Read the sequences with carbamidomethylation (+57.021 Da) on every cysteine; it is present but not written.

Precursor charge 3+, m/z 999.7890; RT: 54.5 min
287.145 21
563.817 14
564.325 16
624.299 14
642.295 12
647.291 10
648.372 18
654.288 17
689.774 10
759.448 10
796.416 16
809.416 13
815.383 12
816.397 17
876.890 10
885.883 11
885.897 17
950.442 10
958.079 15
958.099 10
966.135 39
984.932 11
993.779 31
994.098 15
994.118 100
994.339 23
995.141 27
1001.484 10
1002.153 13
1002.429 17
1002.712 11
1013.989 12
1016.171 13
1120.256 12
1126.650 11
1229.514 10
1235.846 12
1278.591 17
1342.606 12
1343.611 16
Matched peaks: 624.299 -> y10^2+; 885.897 -> y15^2+; 950.442 -> y16^2+; 815.383 -> y7-H2O; 876.890 -> y15-H2O^2+; 654.288 -> b5-NH3; 287.145 -> a2; 993.779 -> prec-H2O^3+; 994.118 -> prec-NH3^3+
Call: QWQDLQGEIEAHTDVYHNLDENSQK (60%); else something else (40%)
Measured neutral mass: 2996.345 Da

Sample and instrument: Taxonomy: Homo sapiens. Recorded for this sample: material: esophagogastric junction tissue. The digestion used trypsin. Instrument used: autoflex.